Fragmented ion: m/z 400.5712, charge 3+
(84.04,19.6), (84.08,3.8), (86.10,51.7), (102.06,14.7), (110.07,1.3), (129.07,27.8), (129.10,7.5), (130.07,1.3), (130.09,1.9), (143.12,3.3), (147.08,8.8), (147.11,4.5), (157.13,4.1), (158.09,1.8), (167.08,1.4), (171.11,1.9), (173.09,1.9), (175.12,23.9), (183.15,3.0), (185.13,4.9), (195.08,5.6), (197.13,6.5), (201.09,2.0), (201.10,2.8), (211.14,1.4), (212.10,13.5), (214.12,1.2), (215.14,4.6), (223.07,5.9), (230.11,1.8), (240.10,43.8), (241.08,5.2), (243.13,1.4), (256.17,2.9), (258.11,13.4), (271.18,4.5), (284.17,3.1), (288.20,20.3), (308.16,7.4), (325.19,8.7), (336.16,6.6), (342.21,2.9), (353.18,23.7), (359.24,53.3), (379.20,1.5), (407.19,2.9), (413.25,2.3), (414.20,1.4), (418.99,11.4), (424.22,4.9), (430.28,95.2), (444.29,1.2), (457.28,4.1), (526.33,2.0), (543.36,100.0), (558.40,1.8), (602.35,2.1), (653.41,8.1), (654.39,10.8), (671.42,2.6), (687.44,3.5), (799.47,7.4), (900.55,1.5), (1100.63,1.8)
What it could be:
- VAENVDLALKK | 0.90
Modifications: none; Intensity explained: 17%; From protein: DNA polymerase (dpo, A0A2K5AS58); Location: 163-173; Stretches of unproven order: D6-K10
Peak labels: 86.10 -> Imm-L/I; 84.04 -> Imm-E-H2O; 102.06 -> Imm-E; 129.10 -> y1-H2O+; 147.11 -> y1+; 84.08 -> Imm-K-NH3; 687.44 -> y6+; 143.12 -> a2+; 130.09 -> y1-NH3+; 171.11 -> b2+; 1100.63 -> y10+; 900.55 -> y8+; 414.20 -> b4+

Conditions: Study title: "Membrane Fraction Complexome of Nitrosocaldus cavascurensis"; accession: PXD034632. The sample derives from Candidatus Nitrosocaldus cavascurensis. Sample conditions: material: cell membrane fraction; medium: freshwater medium with 1 mM ammonium chloride and 1 mM pyruvate; setting: bioreactor batch culture at 68 °C, pH 7.0; extract: n-dodecyl-beta-D-maltoside solubilized membrane proteins, blue-native PAGE gel bands. The protease here was trypsin. Acquisition instrument: Q Exactive HF. Charge deconvolution was applied to those fragments whose charge was readable.